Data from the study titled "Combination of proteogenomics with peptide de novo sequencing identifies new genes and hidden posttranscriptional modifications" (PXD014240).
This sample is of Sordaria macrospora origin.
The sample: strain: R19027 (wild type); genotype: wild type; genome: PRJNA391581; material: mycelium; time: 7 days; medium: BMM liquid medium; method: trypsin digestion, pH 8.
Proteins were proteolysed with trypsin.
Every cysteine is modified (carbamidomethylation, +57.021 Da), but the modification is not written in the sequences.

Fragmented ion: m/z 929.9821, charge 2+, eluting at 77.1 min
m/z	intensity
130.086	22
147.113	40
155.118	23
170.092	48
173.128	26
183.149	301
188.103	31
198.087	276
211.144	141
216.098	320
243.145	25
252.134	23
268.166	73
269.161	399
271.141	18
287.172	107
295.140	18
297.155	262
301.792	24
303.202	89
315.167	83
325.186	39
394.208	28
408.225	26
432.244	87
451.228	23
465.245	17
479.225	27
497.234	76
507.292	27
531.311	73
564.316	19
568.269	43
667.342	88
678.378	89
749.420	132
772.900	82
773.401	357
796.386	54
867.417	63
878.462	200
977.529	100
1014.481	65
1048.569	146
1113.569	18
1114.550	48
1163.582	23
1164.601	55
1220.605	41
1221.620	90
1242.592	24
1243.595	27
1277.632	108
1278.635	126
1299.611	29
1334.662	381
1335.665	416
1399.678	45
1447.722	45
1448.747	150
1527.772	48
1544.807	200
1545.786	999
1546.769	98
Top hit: GGTVPLGGGDAVEAFVEGVK (confidence 99%)
Mods: none | Molecular formula: C82H131N21O28 | Share of listed intensity explained: 59% | Backbone bonds with an ion: 16 of 19 | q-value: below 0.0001 | Protein's organism: Sordaria macrospora | Precursor neutral mass: 1857.950 Da | Residues whose order the peaks leave open: G1-T3, G18-V19
Ion assignments: 130.086 -> y1-NH3, 147.113 -> y1, 183.149 -> internal PL-CO, 188.103 -> a3, 198.087 -> b3-H2O, 211.144 -> internal PL, 216.098 -> b3, 268.166 -> internal PLG, 287.172 -> a4, 297.155 -> b4-H2O, 303.202 -> y3, 315.167 -> b4, 325.186 -> internal PLGG, 394.208 -> b5-H2O, 432.244 -> y4, 497.234 -> internal PLGGGD, 507.292 -> b6-H2O, 531.311 -> y5, 564.316 -> b7-H2O, 678.378 -> y6, 749.420 -> y7, 772.900 -> y16^2, 878.462 -> y8, 977.529 -> y9, 1048.569 -> y10, 1163.582 -> y11, 1220.605 -> y12, 1277.632 -> y13, 1278.635 -> y13 M+1, 1334.662 -> y14, 1335.665 -> y14 M+1, 1447.722 -> y15, 1527.772 -> y16-NH3, 1544.807 -> y16